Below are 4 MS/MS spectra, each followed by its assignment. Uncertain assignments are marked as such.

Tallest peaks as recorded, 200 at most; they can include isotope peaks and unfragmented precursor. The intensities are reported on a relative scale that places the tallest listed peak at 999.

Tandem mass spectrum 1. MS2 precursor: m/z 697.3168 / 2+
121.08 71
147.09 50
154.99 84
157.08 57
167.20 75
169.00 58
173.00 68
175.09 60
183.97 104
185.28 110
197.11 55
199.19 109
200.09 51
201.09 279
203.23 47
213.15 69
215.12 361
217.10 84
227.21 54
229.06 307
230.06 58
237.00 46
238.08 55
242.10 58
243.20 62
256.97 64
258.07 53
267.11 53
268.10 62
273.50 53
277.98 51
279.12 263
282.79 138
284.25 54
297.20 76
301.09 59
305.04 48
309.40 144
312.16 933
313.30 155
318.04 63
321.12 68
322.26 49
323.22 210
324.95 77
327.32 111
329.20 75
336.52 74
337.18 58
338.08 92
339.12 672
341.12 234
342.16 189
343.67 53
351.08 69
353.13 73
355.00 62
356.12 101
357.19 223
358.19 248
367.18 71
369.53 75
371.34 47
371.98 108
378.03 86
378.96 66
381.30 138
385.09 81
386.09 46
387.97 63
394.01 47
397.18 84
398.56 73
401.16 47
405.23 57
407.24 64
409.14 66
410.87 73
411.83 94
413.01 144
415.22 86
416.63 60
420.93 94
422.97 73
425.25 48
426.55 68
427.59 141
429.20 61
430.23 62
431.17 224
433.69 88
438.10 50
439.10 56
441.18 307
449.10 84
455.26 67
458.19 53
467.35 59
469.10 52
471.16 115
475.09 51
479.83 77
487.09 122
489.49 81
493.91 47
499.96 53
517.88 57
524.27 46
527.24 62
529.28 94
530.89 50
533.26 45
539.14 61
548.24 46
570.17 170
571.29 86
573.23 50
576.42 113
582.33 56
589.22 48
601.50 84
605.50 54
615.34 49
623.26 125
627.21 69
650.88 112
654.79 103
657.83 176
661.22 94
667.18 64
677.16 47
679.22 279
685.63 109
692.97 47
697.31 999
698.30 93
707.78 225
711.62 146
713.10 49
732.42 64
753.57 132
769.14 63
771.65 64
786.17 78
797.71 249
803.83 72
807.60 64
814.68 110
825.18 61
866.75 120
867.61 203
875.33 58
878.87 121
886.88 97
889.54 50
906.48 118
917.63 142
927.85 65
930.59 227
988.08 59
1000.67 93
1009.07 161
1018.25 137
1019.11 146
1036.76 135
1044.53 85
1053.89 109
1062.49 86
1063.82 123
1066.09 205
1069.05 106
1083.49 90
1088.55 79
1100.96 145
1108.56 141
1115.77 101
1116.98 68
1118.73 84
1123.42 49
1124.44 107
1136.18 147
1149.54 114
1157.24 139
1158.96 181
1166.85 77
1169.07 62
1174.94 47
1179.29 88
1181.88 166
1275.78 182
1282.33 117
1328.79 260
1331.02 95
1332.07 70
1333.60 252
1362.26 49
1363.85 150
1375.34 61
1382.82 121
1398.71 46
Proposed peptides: {"DLEIVLCS[Phospho]EPPV": "99%"}
Neutral mass: 1392.619 Da
Identified fragments: 215.12 = y2 | 312.16 = y3 | 441.18 = y4 | 229.06 = b2 | 358.19 = b3 | 471.16 = b4 | 570.17 = b5 | 197.11 = y2-H2O | 201.09 = a2 | 571.29 = b5 M+1

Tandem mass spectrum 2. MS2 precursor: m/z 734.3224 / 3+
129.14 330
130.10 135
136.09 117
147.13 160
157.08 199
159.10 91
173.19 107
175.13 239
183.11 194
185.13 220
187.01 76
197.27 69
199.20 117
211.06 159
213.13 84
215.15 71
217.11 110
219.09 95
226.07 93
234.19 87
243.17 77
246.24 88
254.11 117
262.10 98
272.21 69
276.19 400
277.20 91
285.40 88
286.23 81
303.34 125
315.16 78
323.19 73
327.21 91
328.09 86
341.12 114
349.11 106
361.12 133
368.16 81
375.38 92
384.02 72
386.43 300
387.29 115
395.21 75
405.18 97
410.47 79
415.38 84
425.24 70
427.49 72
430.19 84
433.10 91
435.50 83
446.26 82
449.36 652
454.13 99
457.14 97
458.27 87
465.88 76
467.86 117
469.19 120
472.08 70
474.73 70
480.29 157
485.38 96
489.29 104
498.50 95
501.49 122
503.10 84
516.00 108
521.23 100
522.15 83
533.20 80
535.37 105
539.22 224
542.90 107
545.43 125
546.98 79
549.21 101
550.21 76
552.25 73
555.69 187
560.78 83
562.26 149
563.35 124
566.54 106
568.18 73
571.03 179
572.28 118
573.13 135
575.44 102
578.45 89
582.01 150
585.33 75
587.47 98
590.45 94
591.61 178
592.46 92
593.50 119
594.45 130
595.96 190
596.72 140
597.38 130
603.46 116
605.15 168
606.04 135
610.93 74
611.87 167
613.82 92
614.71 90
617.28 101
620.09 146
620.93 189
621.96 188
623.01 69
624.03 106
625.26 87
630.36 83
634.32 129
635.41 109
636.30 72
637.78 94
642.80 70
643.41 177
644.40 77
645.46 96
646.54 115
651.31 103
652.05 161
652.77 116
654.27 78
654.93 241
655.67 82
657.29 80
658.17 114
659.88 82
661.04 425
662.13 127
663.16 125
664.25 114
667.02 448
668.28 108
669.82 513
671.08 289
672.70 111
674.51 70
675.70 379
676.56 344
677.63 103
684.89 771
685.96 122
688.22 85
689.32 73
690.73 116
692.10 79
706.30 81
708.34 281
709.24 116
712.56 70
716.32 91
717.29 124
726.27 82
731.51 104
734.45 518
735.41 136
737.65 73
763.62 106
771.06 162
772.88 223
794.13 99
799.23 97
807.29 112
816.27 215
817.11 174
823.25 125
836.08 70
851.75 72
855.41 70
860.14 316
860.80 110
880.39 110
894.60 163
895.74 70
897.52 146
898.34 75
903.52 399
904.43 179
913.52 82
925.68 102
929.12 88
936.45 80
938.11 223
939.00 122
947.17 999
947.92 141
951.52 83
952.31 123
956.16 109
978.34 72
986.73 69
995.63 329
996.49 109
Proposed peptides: {"LPSSSSEMGSQDGS[Phospho]PLRETR": "95%"}
Neutral mass: 2199.945 Da
Identified fragments: 175.13 = y1 | 276.19 = y2 | 405.18 = y3 | 674.51 = y5 | 386.43 = y6(2+) | 692.10 = y12(2+) | 211.06 = b2 | 897.52 = y8-H3PO4 | 449.36 = y8-H3PO4(2+) | 642.80 = y12-H3PO4(2+) | 860.14 = y16-H3PO4(2+) | 903.52 = y17-H3PO4(2+) | 947.17 = y18-H3PO4(2+) | 667.02 = b14-H3PO4(2+) | 995.63 = y8 or y19-H3PO4(2+) | 898.34 = y8-H3PO4 M+1

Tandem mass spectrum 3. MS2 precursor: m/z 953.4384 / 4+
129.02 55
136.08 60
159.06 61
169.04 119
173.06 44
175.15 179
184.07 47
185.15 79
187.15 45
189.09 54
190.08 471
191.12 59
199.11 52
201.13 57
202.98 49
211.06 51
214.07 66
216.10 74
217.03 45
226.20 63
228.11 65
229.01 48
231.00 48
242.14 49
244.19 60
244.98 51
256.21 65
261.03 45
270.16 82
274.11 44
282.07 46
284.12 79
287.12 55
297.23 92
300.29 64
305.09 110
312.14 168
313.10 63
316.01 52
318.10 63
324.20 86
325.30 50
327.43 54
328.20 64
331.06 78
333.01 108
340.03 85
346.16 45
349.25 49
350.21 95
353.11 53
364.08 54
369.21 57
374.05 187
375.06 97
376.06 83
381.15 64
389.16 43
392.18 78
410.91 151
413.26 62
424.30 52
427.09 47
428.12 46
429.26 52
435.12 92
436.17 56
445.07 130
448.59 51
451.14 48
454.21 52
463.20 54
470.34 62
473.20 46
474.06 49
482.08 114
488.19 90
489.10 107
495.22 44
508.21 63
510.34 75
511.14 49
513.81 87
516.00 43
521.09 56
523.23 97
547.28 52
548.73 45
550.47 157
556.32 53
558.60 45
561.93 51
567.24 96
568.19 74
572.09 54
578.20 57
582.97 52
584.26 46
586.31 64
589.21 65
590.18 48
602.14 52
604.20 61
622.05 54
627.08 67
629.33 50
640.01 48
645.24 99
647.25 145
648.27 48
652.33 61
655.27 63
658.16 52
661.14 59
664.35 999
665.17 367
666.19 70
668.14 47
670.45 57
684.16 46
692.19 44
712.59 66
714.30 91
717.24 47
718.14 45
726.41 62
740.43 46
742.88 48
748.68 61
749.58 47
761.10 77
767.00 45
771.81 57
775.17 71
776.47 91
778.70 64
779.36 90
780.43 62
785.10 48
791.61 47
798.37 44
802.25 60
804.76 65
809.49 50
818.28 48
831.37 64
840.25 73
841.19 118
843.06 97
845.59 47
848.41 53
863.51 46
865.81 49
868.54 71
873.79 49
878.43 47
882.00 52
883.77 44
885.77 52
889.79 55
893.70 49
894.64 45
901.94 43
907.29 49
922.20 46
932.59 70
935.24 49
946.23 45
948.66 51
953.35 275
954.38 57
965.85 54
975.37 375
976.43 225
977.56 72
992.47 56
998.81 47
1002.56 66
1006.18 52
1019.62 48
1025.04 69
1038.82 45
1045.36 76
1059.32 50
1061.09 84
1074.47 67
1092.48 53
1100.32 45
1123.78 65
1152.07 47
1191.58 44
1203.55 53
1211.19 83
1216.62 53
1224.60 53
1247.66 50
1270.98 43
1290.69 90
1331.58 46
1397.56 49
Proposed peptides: no confident match
Neutral mass: 3809.724 Da

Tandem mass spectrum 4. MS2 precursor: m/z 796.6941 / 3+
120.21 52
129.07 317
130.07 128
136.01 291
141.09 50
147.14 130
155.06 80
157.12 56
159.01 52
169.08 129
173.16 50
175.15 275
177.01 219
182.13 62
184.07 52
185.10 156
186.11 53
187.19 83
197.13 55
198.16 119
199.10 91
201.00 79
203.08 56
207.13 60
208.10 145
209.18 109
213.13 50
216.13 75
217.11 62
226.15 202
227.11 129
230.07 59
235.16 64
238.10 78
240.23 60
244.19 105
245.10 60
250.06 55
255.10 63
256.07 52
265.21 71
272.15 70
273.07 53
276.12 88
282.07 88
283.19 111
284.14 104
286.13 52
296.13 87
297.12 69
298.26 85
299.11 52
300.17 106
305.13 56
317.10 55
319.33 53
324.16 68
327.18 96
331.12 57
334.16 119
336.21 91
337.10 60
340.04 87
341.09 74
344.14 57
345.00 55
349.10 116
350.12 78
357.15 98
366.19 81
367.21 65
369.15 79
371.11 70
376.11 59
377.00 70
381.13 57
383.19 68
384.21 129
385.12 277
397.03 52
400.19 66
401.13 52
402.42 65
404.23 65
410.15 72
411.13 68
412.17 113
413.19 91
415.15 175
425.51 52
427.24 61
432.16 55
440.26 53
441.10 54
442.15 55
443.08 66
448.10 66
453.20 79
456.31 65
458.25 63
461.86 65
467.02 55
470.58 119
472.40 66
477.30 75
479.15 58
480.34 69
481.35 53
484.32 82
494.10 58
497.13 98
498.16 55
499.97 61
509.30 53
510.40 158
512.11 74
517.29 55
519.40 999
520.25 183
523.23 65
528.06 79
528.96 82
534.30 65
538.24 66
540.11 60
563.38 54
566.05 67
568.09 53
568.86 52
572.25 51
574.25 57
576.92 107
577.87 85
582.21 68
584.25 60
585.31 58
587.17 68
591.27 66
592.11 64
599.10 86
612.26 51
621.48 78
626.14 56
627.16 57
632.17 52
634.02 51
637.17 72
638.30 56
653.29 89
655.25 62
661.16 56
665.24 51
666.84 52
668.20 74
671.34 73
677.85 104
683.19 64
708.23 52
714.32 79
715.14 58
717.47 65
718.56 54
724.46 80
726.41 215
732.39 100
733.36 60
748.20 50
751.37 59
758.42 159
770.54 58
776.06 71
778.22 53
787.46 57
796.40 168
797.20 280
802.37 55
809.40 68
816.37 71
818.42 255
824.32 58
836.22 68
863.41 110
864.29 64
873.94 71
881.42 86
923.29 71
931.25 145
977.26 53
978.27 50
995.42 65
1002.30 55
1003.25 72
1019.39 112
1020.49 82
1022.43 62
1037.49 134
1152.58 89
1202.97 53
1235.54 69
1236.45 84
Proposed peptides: {"QPGFPQPSPSDDPSLS[Phospho]PRQDR": "45%", "QPGFPQPSPSDDPS[Phospho]LSPRQDR": "45%", "QPGFPQPS[Phospho]PSDDPSLSPRQDR": "5%"}
Neutral mass: 2387.060 Da
Identified fragments (top candidate): 175.15 = y1 | 574.25 = y4 | 671.34 = y5 | 336.21 = y5(2+) | 226.15 = b2 | 283.19 = b3 | 655.25 = b6 | 1037.49 = y9-H3PO4 | 519.40 = y9-H3PO4(2+) | 1152.58 = y10-H3PO4 | 576.92 = y10-H3PO4(2+) | 677.85 = y12-H3PO4(2+) | 208.10 = b2-H2O | 198.16 = a2 | 931.25 = y16(2+) or y17-H3PO4(2+)

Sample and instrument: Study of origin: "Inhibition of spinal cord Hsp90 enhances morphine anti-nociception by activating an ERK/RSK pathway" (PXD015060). The sample comes from Mus musculus. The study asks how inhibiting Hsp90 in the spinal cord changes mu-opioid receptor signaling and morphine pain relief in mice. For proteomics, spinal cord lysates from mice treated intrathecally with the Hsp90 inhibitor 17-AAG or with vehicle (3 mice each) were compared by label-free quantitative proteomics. Spinal cord lysates (100 µg) separated by 10% SDS-PAGE, Coomassie stained, each lane cut into six slices, in-gel trypsin digestion, C18 desalting; LC-MS/MS on Orbitrap Fusion Lumos. The instrument in this experiment was Orbitrap Fusion Lumos. Expect fragment mass errors of up to 0.5 m/z.